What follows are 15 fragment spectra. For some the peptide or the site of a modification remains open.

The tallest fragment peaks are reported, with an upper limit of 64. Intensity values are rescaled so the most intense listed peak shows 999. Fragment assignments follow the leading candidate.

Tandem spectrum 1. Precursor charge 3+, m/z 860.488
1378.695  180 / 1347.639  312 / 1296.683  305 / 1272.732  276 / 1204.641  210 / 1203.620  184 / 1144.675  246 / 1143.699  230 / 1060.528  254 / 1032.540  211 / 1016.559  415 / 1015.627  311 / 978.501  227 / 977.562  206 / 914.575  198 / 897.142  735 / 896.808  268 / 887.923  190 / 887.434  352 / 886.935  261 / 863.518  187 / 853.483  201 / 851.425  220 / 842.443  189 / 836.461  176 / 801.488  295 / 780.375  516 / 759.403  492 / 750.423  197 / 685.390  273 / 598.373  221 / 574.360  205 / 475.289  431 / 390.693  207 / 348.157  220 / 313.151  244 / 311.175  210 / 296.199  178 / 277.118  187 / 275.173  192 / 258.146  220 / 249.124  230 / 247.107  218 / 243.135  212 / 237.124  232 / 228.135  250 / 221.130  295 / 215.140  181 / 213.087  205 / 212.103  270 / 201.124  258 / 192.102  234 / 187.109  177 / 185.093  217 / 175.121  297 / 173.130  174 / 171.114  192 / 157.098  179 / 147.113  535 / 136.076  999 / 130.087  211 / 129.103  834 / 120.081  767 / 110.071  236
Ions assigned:
- 129.103: y1-H2O
- 130.087: y1-NH3
- 147.113: y1
- 258.146: y2-NH3
- 275.173: y2
- 475.289: y4
- 574.360: y5
- 685.390: b6
- 750.423: y13^2+
- 801.488: y7
- 836.461: b8-NH3
- 853.483: b8
- 914.575: y8
- 1015.627: y9
- 1144.675: y10
- 1272.732: y11
Candidate sequences:
1. LKQEVSPALNNLQQ(deam)TLNIVTVQK (confidence 45%)
2. LKQEVSPALNNLQ(deam)QTLNIVTVQK (confidence 40%)
3. LKQEVSPALNN(deam)LQQTLNIVTVQK (confidence 10%)

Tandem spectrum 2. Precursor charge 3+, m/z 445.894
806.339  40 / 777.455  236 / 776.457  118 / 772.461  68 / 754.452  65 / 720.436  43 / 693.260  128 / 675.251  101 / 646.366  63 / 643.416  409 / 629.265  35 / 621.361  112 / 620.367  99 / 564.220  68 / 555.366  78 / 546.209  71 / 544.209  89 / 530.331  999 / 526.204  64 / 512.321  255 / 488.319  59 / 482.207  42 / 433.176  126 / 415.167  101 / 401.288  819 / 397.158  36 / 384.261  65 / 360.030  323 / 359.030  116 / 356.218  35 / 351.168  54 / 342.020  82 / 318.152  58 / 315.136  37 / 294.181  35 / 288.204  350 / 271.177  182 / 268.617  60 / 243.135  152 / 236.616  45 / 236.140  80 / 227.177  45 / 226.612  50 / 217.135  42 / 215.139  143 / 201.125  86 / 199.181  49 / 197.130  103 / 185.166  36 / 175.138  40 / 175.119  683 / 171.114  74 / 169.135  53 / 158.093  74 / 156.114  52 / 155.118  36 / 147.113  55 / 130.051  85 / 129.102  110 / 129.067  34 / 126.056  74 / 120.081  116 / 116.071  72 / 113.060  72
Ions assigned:
- 158.093: y1-NH3
- 175.119: y1
- 199.181: LL-CO internal
- 215.139: EL-CO internal
- 227.177: LL internal
- 243.135: EL internal
- 271.177: y2-NH3
- 288.204: y2
- 318.152: b2
- 356.218: LEL internal
- 384.261: y3-NH3
- 401.288: y3
- 415.167: b3-H2O
- 433.176: b3
- 512.321: y4-H2O
- 530.331: y4
- 546.209: b4-H2O
- 564.220: b4
- 629.265: b5-CH4SO
- 643.416: y5
- 675.251: b5-H2O
- 693.260: b5
- 754.452: y6-H2O
- 772.461: y6
- 806.339: b6
Candidate sequences:
1. (ac)-M(ox)KDMELELLR (confidence 90%)

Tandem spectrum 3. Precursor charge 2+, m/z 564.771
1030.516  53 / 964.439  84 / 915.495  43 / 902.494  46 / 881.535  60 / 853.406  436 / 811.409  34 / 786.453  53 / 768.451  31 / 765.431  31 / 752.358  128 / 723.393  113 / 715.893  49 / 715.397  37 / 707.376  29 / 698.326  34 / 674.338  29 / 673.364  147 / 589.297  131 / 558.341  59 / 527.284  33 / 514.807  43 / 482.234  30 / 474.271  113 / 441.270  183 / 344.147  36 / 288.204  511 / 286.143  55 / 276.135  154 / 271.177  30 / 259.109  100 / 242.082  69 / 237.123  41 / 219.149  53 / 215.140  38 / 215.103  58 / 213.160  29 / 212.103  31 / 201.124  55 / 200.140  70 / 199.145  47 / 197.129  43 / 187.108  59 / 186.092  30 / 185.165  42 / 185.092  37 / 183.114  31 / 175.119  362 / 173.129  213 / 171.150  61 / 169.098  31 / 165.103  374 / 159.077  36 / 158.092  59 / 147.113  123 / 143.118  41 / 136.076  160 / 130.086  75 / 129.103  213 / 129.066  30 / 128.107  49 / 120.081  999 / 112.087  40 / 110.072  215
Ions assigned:
- 112.087: imm(R-NH3)
- 120.081: imm(F)
- 136.076: imm(Y)
- 158.092: y1-NH3
- 175.119: y1
- 259.109: b2-NH3
- 271.177: y2-NH3
- 276.135: b2
- 286.143: y5-H2O^2+
- 288.204: y2
- 474.271: y4
- 482.234: y8-H2O^2+
- 589.297: y5
- 752.358: y6
- 853.406: y7
- 964.439: y8-NH3
Candidate sequences:
1. FQTYDADLR (confidence 99%)
Peptide ends: one end was not made by the enzyme

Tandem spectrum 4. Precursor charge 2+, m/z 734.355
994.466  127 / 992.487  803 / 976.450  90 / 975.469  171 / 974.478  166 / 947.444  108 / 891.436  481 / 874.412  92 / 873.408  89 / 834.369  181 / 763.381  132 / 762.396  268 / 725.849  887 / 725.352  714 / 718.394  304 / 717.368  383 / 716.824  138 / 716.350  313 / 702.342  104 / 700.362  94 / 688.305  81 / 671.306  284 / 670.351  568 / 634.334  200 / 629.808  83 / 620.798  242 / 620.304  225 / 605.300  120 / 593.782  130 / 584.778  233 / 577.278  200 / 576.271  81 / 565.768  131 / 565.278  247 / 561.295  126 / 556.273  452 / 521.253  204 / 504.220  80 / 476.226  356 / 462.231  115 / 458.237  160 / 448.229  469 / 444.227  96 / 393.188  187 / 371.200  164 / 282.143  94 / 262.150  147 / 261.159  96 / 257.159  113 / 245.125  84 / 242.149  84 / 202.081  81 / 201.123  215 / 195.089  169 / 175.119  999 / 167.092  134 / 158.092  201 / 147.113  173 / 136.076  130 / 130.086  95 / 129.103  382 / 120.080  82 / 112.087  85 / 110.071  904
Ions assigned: none
Candidate sequences: no reliable match

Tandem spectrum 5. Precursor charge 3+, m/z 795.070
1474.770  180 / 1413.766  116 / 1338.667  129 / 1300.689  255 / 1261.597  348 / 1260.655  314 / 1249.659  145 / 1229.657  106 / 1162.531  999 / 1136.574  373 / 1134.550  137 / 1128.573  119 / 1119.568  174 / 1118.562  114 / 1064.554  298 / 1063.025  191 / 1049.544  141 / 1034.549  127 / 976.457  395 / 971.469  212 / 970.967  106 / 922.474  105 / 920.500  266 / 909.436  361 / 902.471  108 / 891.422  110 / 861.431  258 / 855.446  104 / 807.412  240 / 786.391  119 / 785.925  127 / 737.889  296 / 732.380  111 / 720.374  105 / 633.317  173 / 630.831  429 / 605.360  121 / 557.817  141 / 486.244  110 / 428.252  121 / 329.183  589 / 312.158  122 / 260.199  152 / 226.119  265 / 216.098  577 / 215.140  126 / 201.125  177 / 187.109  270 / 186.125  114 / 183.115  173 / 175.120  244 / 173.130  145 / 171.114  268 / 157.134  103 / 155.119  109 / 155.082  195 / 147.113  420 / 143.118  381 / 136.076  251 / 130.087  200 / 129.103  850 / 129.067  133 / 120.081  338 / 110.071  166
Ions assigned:
- 110.071: imm(H)
- 129.103: y1-H2O
- 130.087: y1-NH3
- 143.118: a2
- 147.113: y1
- 171.114: b2
- 226.119: PGA internal
- 329.183: GALS internal
- 605.360: y5
- 720.374: y6
- 737.889: y14^2+
- 785.925: y15-NH3^2+
- 807.412: y7
- 891.422: b8-H2O
- 909.436: b8
- 920.500: y8
- 1049.544: y9
- 1118.562: y10-H2O
- 1134.550: b11
- 1136.574: y10
- 1249.659: y11
- 1474.770: y14
Candidate sequences:
1. AVEH(ox)LDDLPGALSELSDLHAHK (confidence 35%)

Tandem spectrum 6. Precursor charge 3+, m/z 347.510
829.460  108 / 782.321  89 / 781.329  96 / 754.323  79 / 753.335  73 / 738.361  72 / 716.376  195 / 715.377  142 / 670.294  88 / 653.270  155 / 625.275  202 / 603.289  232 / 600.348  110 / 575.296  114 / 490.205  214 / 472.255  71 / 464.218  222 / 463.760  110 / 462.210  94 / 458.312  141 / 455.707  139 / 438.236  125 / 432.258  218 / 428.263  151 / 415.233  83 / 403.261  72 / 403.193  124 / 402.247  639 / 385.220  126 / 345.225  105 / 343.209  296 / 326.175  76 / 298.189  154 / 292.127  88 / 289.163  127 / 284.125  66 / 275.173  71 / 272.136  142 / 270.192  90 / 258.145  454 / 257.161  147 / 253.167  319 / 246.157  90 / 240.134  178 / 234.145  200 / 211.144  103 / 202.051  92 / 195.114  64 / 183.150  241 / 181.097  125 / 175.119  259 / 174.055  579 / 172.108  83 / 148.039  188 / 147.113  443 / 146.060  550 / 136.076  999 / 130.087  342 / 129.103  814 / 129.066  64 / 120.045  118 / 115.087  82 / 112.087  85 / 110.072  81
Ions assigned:
- 112.087: imm(R-NH3)
- 129.103: y1-H2O
- 130.087: y1-NH3
- 136.076: imm(Y)
- 147.113: y1
- 253.167: b2-NH3
- 257.161: y2-H2O
- 258.145: y2-NH3
- 270.192: b2
- 275.173: y2
- 385.220: b3
- 438.236: y3
- 455.707: y6-NH3^2+
- 464.218: y6^2+
- 490.205: RDW(diox) internal
- 575.296: a4
- 603.289: b4
- 653.270: RDW(diox)Y internal
Candidate sequences:
1. IRDW(diox)YQK (confidence 90%)

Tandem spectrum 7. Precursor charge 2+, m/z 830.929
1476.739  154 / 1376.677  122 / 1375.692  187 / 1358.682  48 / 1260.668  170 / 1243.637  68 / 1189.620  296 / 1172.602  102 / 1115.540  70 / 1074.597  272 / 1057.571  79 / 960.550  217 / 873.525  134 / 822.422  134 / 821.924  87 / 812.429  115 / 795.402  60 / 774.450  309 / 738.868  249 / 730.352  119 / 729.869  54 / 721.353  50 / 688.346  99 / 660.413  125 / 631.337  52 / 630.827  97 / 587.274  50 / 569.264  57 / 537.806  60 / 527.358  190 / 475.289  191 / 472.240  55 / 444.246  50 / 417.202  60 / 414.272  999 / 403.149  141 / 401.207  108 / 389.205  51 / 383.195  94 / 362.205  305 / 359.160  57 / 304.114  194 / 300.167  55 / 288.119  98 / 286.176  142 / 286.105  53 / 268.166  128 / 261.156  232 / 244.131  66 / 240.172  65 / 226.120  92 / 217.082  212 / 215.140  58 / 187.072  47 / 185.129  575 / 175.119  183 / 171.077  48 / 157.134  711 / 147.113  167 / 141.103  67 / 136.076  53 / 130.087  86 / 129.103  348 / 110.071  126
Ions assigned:
- 129.103: y1-H2O
- 130.087: y1-NH3
- 147.113: y1
- 157.134: a2
- 185.129: b2
- 187.072: DA internal
- 215.140: LT internal
- 217.082: TD internal
- 244.131: y2-NH3
- 261.156: y2
- 268.166: b3-H2O
- 286.176: b3
- 288.119: TDA internal
- 300.167: NK(cam) internal
- 362.205: y3
- 383.195: b4-H2O
- 401.207: b4
- 403.149: TDAD internal
- 444.246: a5
- 472.240: b5
- 475.289: y4
- 537.806: y9^2+
- 569.264: b6-H2O
- 587.274: b6
- 630.827: y11^2+
- 660.413: y5
- 688.346: y12^2+
- 729.869: y13-H2O^2+
- 730.352: y13-NH3^2+
- 738.868: y13^2+
- 774.450: y6
- 795.402: y14^2+
- 821.924: precursor-H2O^2+
- 822.422: precursor-NH3^2+
- 873.525: y7
- 960.550: y8
- 1057.571: y9-NH3
- 1074.597: y9
- 1172.602: y10-NH3
- 1189.620: y10
- 1243.637: y11-NH3
- 1260.668: y11
- 1375.692: y12
- 1476.739: y13
Candidate sequences:
1. ALTDADNSVNK(cam)LTNK (confidence 90%)

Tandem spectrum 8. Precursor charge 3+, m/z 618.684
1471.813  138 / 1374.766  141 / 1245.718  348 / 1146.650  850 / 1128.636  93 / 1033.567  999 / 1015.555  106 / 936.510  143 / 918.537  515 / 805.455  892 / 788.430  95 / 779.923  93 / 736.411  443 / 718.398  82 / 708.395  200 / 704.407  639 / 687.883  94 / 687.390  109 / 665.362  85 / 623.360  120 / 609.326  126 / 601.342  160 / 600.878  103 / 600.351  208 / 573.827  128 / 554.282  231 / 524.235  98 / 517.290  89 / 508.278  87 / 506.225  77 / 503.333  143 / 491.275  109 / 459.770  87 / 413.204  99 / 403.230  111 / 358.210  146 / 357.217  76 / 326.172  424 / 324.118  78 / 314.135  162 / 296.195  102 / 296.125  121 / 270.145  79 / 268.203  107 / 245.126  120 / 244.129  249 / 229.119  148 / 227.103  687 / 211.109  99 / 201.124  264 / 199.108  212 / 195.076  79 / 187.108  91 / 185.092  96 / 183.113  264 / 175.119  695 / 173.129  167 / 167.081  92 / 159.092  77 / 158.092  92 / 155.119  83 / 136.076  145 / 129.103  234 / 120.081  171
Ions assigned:
- 158.092: y1-NH3
- 167.081: S(-h2o)P internal
- 173.129: a2
- 175.119: y1
- 183.113: b2-H2O
- 199.108: PE-CO internal
- 201.124: b2
- 211.109: EV-H2O internal
- 227.103: PE internal
- 229.119: EV internal
- 270.145: SLS(-h2o) internal
- 296.125: S(-h2o)PE internal
- 296.195: b3-H2O
- 326.172: PEV internal
- 403.230: y7^2+
- 459.770: y8^2+
- 503.333: y4
- 508.278: y9-H2O^2+
- 517.290: y9^2+
- 554.282: PEVLD internal
- 573.827: y10^2+
- 600.351: y5-NH3
- 609.326: b6
- 623.360: y11^2+
- 687.883: y12^2+
- 704.407: y6
- 708.395: b7
- 736.411: y13^2+
- 788.430: y7-NH3
- 805.455: y7
- 918.537: y8
- 936.510: b9
- 1015.555: y9-H2O
- 1033.567: y9
- 1128.636: y10-H2O
- 1146.650: y10
- 1245.718: y11
- 1374.766: y12
- 1471.813: y13
Candidate sequences:
1. LSLS(-h2o)PEVLDLTSNSLKR (confidence 45%)
2. LS(-h2o)LSPEVLDLTSNSLKR (confidence 35%)

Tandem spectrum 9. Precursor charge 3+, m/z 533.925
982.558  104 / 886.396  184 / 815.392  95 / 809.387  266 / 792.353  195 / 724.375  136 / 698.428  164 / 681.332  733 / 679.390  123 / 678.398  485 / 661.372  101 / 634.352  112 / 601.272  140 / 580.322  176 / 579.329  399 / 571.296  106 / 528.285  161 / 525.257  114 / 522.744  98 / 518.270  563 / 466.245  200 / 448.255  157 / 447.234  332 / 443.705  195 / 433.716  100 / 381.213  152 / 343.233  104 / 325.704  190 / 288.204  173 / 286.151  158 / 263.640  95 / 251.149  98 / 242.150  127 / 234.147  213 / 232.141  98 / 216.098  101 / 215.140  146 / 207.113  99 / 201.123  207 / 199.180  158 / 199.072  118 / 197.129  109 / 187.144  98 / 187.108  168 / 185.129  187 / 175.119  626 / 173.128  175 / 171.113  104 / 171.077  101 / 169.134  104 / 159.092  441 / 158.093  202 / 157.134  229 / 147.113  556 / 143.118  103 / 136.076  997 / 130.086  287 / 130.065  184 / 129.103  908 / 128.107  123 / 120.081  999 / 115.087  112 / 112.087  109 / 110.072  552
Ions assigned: none
Candidate sequences: no confident match

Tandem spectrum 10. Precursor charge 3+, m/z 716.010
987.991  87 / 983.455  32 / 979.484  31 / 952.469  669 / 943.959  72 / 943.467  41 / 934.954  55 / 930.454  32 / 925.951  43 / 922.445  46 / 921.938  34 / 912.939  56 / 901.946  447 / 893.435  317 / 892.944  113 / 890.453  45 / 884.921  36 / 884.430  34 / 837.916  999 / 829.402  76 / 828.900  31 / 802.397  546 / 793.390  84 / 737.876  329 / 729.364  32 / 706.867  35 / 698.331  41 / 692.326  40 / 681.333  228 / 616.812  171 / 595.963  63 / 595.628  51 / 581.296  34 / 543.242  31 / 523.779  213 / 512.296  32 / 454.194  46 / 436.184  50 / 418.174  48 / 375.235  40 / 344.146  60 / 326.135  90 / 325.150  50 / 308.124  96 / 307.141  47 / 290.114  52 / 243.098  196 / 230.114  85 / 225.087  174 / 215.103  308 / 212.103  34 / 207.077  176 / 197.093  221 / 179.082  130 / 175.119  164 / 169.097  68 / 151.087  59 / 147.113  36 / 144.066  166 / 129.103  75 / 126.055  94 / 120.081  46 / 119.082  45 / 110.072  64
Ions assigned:
- 110.072: imm(H)
- 144.066: a1
- 175.119: y1
- 212.103: TQ-H2O internal
- 215.103: a2
- 225.087: b2-H2O
- 230.114: TQ internal
- 243.098: b2
- 326.135: b3-H2O
- 344.146: b3
- 375.235: y3
- 454.194: b4-H2O
- 512.296: y4
- 523.779: y8^2+
- 543.242: b5
- 581.296: y9^2+
- 616.812: y10^2+
- 681.333: y11^2+
- 729.364: y12-NH3^2+
- 737.876: y12^2+
- 793.390: y13-H2O^2+
- 802.397: y13^2+
- 829.402: y14-NH3^2+
- 837.916: y14^2+
- 890.453: y7
- 892.944: y15-H2O^2+
- 893.435: y15-NH3^2+
- 901.946: y15^2+
- 943.467: y16-H2O^2+
- 943.959: y16-NH3^2+
- 952.469: y16^2+
- 979.484: y17-NH3^2+
- 987.991: y17^2+
Candidate sequences:
1. (ac)-EATQAEIEADRSYQHSLR (confidence 85%)

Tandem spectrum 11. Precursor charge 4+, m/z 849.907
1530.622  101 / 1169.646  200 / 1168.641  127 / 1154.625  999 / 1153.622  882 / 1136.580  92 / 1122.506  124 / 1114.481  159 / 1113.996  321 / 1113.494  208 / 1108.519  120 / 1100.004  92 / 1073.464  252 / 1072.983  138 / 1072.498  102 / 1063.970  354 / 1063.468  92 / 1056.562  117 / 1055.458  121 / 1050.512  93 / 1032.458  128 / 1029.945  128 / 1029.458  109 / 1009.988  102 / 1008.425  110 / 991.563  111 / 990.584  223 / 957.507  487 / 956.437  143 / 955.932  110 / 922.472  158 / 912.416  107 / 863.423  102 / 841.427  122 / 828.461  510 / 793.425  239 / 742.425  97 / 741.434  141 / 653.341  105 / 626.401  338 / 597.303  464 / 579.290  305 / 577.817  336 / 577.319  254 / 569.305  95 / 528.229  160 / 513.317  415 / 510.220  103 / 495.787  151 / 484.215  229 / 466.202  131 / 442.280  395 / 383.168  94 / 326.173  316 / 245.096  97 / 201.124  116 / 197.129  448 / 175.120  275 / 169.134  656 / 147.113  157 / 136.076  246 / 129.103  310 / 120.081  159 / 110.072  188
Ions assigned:
- 110.072: imm(H)
- 120.081: imm(F)
- 169.134: PV-CO internal
- 175.120: y1
- 197.129: PV internal
- 326.173: PVE internal
- 383.168: b4
- 442.280: y4
- 466.202: b5-H2O
- 484.215: b5
- 513.317: y5
- 528.229: PVESD internal
- 569.305: a6
- 577.319: y11^2+
- 577.817: y11^2+ M+1
- 579.290: b6-H2O
- 597.303: b6
- 626.401: y6
- 741.434: y7
- 793.425: b8
- 828.461: y8
- 922.472: b9
- 957.507: y9
- 1050.512: b10
- 1056.562: y10
- 1063.468: b20-H2O^2+
- 1063.970: b20-NH3^2+
- 1113.494: b21-NH3^2+
- 1113.996: b21-NH3^2+ M+1
- 1136.580: y11-NH3
- 1153.622: y11
- 1154.625: y11 M+1
Candidate sequences:
1. SGTHTLPVEQGDMQGHFSM(ox)SVPVESDIAPVAR with an M+1 precursor (confidence 50%)
2. SGTHTLPVEQGDMQ(deam)GHFSM(ox)SVPVESDIAPVAR (confidence 20%)
3. SGTHTLPVEQ(deam)GDMQGHFSM(ox)SVPVESDIAPVAR (confidence 10%)

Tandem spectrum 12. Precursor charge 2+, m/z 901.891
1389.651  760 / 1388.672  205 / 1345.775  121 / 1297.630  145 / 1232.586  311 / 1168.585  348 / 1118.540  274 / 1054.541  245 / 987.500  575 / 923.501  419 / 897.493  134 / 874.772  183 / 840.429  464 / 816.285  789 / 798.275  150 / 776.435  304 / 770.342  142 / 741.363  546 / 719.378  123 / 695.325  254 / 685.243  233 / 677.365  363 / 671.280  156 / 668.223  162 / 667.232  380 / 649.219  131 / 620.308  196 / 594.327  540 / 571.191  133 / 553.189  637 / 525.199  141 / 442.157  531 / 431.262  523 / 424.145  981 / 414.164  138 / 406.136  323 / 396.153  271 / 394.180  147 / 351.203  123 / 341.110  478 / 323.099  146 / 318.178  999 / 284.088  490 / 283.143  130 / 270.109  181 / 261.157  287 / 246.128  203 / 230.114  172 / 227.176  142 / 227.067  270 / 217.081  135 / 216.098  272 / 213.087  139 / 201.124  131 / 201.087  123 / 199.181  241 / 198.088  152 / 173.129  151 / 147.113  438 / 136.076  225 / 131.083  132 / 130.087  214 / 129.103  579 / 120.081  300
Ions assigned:
- 120.081: imm(F)
- 129.103: y1-H2O
- 130.087: y1-NH3
- 136.076: imm(Y)
- 147.113: y1
- 198.088: GGT-H2O internal
- 216.098: GGT internal
- 227.067: b2
- 261.157: y2
- 284.088: b3
- 318.178: y3
- 323.099: b4-H2O
- 341.110: b4
- 394.180: FVM(ox) internal
- 414.164: a5
- 424.145: b5-H2O
- 431.262: y4
- 442.157: b5
- 553.189: b6-H2O
- 594.327: y5
- 667.232: b7-H2O
- 668.223: b7-NH3
- 677.365: y6-CH4SO
- 685.243: b7
- 741.363: y6
- 776.435: y7-CH4SO
- 798.275: b8-H2O
- 816.285: b8
- 840.429: y7
- 923.501: y8-CH4SO
- 987.500: y8
- 1054.541: y9-CH4SO
- 1118.540: y9
- 1168.585: y10-CH4SO
- 1232.586: y10
- 1297.630: y11-CH4SO
Candidate sequences:
1. EN(-nh3)GGTENMFVM(ox)YLGNK (confidence 70%)

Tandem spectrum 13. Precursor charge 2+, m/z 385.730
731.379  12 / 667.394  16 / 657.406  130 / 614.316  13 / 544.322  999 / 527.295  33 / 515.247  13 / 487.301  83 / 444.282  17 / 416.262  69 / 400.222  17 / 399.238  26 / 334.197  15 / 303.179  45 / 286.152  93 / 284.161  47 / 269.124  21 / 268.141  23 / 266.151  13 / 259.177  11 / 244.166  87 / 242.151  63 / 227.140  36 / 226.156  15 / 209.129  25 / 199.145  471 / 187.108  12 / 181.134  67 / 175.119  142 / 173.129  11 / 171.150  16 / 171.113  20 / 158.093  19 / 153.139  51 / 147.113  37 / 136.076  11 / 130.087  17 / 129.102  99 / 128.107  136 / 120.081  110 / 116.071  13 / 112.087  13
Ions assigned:
- 112.087: imm(R-NH3)
- 158.093: y1-NH3
- 171.113: LG internal
- 175.119: y1
- 199.145: a2
- 209.129: b2-H2O
- 227.140: b2
- 242.151: IQ internal
- 266.151: b3-H2O
- 284.161: b3
- 286.152: y2-NH3
- 303.179: y2
- 399.238: y3-NH3
- 416.262: y3
- 487.301: y4
- 527.295: y5-NH3
- 544.322: y5
- 657.406: y6
Candidate sequences:
1. (ac)-ALGAIQR (confidence 85%)

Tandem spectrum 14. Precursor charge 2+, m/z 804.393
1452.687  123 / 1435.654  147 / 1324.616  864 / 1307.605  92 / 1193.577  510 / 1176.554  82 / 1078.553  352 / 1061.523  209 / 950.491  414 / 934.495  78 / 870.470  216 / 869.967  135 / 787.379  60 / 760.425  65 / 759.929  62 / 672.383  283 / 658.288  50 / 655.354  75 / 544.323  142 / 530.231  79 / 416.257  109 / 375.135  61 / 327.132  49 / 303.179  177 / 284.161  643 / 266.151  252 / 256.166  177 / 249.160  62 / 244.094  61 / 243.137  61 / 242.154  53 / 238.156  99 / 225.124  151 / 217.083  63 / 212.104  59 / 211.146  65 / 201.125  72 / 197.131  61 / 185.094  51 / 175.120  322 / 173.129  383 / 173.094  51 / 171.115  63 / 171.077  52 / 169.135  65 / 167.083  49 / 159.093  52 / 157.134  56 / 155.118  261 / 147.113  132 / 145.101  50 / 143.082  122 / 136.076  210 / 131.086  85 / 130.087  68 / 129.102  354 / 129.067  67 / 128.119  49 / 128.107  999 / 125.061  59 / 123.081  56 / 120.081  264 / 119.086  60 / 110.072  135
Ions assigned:
- 120.081: imm(F)
- 128.107: a1
- 175.120: y1
- 244.094: DQ internal
- 256.166: a2
- 266.151: b2-H2O
- 284.161: b2
- 303.179: y2
- 375.135: QMD internal
- 530.231: b4
- 544.323: y4
- 655.354: y5-NH3
- 658.288: b5
- 672.383: y5
- 950.491: y7
- 1061.523: y8-NH3
- 1078.553: y8
- 1176.554: y9-NH3
- 1193.577: y9
- 1307.605: y10-NH3
- 1324.616: y10
- 1435.654: y11-NH3
- 1452.687: y11
Candidate sequences:
1. (ac)-IQMDQFMQQLQR (confidence 85%)

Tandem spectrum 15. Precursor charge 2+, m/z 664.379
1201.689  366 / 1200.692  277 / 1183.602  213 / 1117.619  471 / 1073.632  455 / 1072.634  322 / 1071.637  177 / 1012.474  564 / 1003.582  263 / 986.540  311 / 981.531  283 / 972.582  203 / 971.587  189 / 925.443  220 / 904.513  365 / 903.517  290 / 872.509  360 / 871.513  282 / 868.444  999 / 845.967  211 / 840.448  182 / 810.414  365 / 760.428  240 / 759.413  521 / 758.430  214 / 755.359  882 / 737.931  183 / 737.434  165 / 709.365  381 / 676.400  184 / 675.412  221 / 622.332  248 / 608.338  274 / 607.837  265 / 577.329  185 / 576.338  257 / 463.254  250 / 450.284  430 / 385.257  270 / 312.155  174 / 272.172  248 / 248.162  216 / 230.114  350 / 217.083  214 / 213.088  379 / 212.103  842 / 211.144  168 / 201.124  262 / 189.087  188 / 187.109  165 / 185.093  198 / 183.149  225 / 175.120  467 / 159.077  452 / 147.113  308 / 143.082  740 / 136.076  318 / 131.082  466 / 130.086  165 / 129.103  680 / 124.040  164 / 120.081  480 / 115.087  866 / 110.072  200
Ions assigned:
- 129.103: y1-H2O
- 130.086: y1-NH3
- 147.113: y1
- 183.149: a2
- 211.144: b2
- 248.162: y2
- 463.254: y4
- 576.338: y5
- 607.837: y11^2+
- 608.338: y11^2+ M+1
- 675.412: y6
- 903.517: y8
- 1117.619: y10
Candidate sequences:
1. LPN(deam)VDLVLSQTK (confidence 55%)

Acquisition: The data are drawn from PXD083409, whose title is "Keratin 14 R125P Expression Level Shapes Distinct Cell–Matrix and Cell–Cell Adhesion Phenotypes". Organism(s): Homo sapiens. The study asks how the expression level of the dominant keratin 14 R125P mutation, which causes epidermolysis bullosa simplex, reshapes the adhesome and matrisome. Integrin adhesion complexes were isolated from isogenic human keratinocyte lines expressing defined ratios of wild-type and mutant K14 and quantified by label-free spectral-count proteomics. Cells grown 72 h, crosslinked with DTBP, lysed in RIPA, cell bodies washed off, adhesion complexes scraped, acetone-precipitated, in-gel trypsin digested; nanoLC-MS/MS (UltiMate 3000, Q Exactive HF, 60 min gradient), Mascot/Scaffold spectral counting. Recorded for this sample: material: integrin adhesion complexes from keratinocytes; time: 72 h culture; extract: DTBP-crosslinked integrin adhesion complex isolation, in-gel trypsin digestion. enzyme=trypsin. Spectra were acquired on Q Exactive HF.